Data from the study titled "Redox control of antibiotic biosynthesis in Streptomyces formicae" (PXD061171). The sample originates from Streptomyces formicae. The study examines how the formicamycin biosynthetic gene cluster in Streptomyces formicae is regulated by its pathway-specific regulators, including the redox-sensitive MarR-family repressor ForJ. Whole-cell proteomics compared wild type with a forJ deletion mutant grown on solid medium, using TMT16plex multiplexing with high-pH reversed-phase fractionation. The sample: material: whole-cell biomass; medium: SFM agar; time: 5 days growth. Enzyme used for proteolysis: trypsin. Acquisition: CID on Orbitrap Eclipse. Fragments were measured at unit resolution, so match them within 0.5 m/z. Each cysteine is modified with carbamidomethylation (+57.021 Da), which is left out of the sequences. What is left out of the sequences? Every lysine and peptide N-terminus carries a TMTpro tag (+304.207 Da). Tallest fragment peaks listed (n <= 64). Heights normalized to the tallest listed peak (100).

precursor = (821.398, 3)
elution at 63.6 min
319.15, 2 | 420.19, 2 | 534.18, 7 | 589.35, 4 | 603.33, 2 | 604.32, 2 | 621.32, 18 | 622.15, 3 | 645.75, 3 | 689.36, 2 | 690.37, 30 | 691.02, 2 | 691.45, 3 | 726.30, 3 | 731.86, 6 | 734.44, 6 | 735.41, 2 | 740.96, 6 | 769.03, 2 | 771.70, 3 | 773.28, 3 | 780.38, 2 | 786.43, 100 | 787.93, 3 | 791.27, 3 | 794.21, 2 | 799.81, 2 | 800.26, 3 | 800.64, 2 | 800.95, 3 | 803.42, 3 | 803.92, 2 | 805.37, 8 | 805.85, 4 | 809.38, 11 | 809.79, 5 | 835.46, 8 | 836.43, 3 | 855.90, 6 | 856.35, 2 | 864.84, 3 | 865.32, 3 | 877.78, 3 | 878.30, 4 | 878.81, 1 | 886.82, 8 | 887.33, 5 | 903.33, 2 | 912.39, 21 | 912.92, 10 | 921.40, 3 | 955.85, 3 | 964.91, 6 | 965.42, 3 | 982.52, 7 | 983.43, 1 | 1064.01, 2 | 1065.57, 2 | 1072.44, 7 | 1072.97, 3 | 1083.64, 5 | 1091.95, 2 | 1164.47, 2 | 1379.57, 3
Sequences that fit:
1) GGGLTPDDM[Oxidation]SGATFTISNTGSR (0.98)
Mods: oxidation on M9; Formula: C95[13C]7H165N27[15N]2O39S; Theoretical neutral mass: 2461.1716 Da; Bonds covered: 10 of 21; Source protein: Dihydrolipoamide acetyltransferase component of pyruvate dehydrogenase complex (KY5_2166, A0A291Q6W9); Location: 487-508; Precursor neutral mass: 2461.172 Da; Order taken from the database: G1-L4, P6-A12, G20-R22
Annotation:
m/z 319.15: y3
m/z 420.19: y4
m/z 534.18: y5
m/z 589.35: b4
m/z 603.33: y6-18
m/z 621.32: y6
m/z 622.15: y6 13C
m/z 690.37: b12(2+) or b5
m/z 731.86: b13-18(2+)
m/z 734.44: y7
m/z 735.41: y7 13C
m/z 740.96: b13(2+)
m/z 805.37: b14-18(2+)
m/z 835.46: y8
m/z 836.43: y8 13C
m/z 855.90: b15-18(2+)
m/z 864.84: b15(2+)
m/z 886.82: y17(2+)
m/z 912.39: b16-18(2+)
m/z 921.40: b16(2+)
m/z 964.91: b17(2+)
m/z 982.52: y9
m/z 983.43: y9 13C
m/z 1072.44: b19(2+)
m/z 1083.64: y10
m/z 1379.57: b12